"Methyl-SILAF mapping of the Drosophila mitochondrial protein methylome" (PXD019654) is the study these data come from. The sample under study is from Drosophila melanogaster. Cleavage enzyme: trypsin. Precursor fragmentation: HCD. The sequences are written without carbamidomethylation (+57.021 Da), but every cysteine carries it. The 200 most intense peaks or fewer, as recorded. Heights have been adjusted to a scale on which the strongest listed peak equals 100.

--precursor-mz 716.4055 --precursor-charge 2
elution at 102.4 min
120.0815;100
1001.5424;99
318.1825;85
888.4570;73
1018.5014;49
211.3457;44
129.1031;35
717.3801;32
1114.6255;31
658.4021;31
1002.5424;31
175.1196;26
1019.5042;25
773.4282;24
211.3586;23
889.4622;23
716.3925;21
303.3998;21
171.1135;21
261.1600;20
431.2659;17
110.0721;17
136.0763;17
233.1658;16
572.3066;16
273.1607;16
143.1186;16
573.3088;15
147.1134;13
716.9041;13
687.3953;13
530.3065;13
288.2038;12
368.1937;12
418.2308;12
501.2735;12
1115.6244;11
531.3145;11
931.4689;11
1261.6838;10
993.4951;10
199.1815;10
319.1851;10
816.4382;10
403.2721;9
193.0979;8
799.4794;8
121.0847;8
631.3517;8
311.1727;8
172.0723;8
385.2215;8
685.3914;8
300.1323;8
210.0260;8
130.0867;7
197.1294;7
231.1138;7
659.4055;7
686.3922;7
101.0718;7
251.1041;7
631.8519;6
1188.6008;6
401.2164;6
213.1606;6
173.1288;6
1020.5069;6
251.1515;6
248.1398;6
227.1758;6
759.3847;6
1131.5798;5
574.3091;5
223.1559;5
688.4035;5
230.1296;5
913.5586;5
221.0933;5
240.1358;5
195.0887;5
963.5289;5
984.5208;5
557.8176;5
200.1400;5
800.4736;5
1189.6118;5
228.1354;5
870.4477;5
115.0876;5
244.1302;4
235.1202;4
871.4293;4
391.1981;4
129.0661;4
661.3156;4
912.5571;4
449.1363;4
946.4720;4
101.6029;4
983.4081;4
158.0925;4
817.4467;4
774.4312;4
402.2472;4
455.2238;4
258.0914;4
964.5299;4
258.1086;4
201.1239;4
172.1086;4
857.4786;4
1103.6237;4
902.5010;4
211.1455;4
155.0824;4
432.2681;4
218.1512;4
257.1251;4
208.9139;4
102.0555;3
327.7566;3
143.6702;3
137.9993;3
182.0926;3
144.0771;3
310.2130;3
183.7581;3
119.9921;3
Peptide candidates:
- GLFIIDDKQNLR 0.99
Mods: none
Explained intensity: 51%
Cleavages seen: 10 of 11
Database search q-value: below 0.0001
Precursor neutral mass: 1430.796 Da
Stretches of unproven order: G1-L2
What each peak is:
101.0718 → immonium Q
120.0815 → immonium F
121.0847 → immonium F isotope
143.1186 → a2
158.0925 → y1-NH3
171.1135 → b2
175.1196 → y1
199.1815 → int. II-CO
200.1400 → int. NL-CO
227.1758 → int. II
228.1354 → int. NL
233.1658 → int. LF-CO
244.1302 → int. DK
261.1600 → int. LF
288.2038 → y2
318.1825 → b3
319.1851 → b3 isotope
385.2215 → y3-NH3
402.2472 → y3
403.2721 → a4
431.2659 → b4
432.2681 → b4 isotope
501.2735 → y8++
530.3065 → y4
557.8176 → y9++
631.3517 → y10++
631.8519 → y10++ isotope
658.4021 → y5
659.4055 → y5 isotope
773.4282 → y6
774.4312 → y6 isotope
870.4477 → y7-H2O
871.4293 → y7-NH3
888.4570 → y7
889.4622 → y7 isotope
902.5010 → b8
984.5208 → y8-NH3
1001.5424 → y8
1002.5424 → y8 isotope
1114.6255 → y9
1115.6244 → y9 isotope
1261.6838 → y10